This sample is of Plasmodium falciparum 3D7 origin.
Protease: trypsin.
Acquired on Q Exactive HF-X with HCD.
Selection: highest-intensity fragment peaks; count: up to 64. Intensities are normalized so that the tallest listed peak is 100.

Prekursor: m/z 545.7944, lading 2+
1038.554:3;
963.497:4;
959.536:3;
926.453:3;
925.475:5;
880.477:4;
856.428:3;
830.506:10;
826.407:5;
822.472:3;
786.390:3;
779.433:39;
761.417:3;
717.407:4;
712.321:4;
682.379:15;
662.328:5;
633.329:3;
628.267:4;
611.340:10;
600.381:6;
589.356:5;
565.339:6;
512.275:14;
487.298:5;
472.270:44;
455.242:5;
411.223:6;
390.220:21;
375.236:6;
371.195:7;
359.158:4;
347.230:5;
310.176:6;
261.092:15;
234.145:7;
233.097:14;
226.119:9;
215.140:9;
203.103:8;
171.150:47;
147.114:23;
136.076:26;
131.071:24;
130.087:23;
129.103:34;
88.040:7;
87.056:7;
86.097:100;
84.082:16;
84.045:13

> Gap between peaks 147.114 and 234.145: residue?
It works out to 87.031, which fits serine (S) (residue mass 87.032).

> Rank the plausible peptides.
MELQEIISK
Match probability: 0.99

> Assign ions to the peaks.
86.097 -> immonium L/I | 129.103 -> y1-H2O | 147.114 -> y1 | 130.087 -> y1-NH3 | 84.082 -> immonium K-NH3 | 261.092 -> b2 | 233.097 -> a2 | 84.045 -> immonium E-H2O | 830.506 -> y7 | 234.145 -> y2 | 371.195 -> internal ELQ | 589.356 -> y5 | 347.230 -> y3 | 717.407 -> y6 | 959.536 -> y8 | 926.453 -> b8-H2O

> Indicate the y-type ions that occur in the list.
y1, y2, y3, y5, y6, y7 and y8.